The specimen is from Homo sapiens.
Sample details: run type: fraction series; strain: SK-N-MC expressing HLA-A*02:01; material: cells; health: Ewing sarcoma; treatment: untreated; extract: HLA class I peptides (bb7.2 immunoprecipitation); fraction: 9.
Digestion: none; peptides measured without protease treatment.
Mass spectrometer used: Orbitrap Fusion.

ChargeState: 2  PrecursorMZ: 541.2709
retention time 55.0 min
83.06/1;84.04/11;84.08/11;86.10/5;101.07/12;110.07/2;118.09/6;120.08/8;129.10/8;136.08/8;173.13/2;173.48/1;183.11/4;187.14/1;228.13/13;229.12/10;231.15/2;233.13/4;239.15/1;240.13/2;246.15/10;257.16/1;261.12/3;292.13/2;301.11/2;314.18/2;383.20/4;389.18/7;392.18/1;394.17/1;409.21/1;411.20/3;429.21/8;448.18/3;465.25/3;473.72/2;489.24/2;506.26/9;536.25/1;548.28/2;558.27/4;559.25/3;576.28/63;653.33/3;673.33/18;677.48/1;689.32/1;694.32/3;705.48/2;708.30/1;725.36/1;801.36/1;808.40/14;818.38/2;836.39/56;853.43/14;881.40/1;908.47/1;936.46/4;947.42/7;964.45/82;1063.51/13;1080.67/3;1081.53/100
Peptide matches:
* KQGDFPYQV (very high)
Mods: none | Elemental formula: C50H72N12O15 | Theoretical neutral mass: 1080.5240 Da | Share of listed intensity explained: 87% | From protein: Zinc finger protein 226 (ZNF226, Q9NYT6) | Protein positions: 126-134 | Neutral mass: 1080.527 Da | Order not fixed by the main ion series: K1-Q2
Assignments:
- 118.09: y1
- 246.15: y2
- 409.21: y3
- 506.26: y4
- 653.33: y5
- 257.16: b2
- 314.18: b3
- 429.21: b4
- 576.28: b5
- 673.33: b6
- 836.39: b7
- 964.45: b8
- 228.13: y2-H2O
- 229.12: y2-NH3
- 392.18: y3-NH3
- 489.24: y4-NH3
- 239.15: b2-H2O
- 240.13: b2-NH3
- 411.20: b4-H2O
- 558.27: b5-H2O
- 559.25: b5-NH3
- 818.38: b7-H2O
- 947.42: b8-NH3
- 473.72: b8-H2O^2+
- 548.28: a5
- 808.40: a7
- 936.46: a8
- 1081.53: prec
- 233.13: int. PY-CO
- 261.12: int. PY
- 292.13: int. YQ
- 301.11: int. QGD
- 389.18: int. PYQ
- 448.18: int. QGDF
- 536.25: int. FPYQ
- 84.04: immonium Q-NH3
- 84.08: immonium K-NH3
- 101.07: immonium Q
- 120.08: immonium F
- 136.08: immonium Y